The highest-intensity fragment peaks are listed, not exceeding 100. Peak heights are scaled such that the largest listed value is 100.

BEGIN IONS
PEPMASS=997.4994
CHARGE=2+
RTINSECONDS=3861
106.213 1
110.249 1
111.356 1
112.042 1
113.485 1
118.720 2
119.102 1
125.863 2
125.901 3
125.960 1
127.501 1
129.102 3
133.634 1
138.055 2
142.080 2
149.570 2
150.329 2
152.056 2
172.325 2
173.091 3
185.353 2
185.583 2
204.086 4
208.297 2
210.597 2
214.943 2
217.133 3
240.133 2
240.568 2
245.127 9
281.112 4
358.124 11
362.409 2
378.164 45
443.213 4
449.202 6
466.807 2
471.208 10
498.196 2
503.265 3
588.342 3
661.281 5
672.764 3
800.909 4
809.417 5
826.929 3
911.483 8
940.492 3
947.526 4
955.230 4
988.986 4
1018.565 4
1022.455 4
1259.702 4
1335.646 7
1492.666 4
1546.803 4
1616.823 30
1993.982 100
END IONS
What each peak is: y_2+ (281.112), y_3+ (378.164), y_4+ (449.202), b_3+ (358.124), b_4+ (471.208), b_8+ (911.483), b_14+ (1616.823), y_6-NH3+ (661.281), a_4+ (443.213), p-NH3++ (988.986), p+ (1993.982)
Likeliest peptide: (+42.01)-AEDIQAKIKNYQTAPFD
Confidence: 90%
Modifications: acetylation on the N-terminus
Molecular formula: C89H136N22O30
Precursor error: +2.5 ppm
Matched intensity: 63%
Cleavages seen: 6 of 16
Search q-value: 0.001
Measured neutral mass: 1992.984 Da

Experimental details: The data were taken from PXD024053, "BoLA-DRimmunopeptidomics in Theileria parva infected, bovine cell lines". The sample was taken from Bos taurus. No protease step here; the peptides were measured undigested.